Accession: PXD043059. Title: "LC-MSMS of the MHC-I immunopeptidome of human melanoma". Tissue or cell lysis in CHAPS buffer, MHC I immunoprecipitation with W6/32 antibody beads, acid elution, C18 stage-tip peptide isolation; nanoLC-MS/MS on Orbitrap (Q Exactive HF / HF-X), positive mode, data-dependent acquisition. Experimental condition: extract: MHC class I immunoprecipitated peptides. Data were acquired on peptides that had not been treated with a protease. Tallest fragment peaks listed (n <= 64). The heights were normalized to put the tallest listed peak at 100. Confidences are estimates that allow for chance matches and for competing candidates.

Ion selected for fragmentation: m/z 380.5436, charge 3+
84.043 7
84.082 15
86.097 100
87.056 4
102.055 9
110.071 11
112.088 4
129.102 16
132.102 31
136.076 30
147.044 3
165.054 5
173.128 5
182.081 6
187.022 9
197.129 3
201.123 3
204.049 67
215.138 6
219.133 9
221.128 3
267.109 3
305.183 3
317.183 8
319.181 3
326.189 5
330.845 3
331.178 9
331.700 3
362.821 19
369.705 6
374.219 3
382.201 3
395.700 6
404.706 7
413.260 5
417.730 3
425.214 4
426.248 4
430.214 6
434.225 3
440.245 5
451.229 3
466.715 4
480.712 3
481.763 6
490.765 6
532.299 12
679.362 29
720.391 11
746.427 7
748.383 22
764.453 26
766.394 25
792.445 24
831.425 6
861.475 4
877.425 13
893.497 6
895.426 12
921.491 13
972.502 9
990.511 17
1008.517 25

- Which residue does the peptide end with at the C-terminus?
  Leucine or isoleucine, written L/I.

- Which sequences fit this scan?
  RQKHEIESL (99%)

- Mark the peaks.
  84.043 is imm E-H2O, 84.082 is imm K-NH3, 86.097 is imm L/I, 102.055 is imm E, 110.071 is imm H, 112.088 is imm R-NH3, 132.102 is y1, 201.123 is y2-H2O, 219.133 is y2, 331.178 is b5-H2O^2, 413.260 is b3, 679.362 is b5, 764.453 is a6, 792.445 is b6, 893.497 is a7, 921.491 is b7, 990.511 is b8-H2O, 1008.517 is b8

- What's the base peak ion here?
  Identity of m/z 86.097: imm L/I - the immonium ion of leucine or isoleucine.

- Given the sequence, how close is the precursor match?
  That is an error of -0.4 ppm, since the calculated m/z is 380.5438.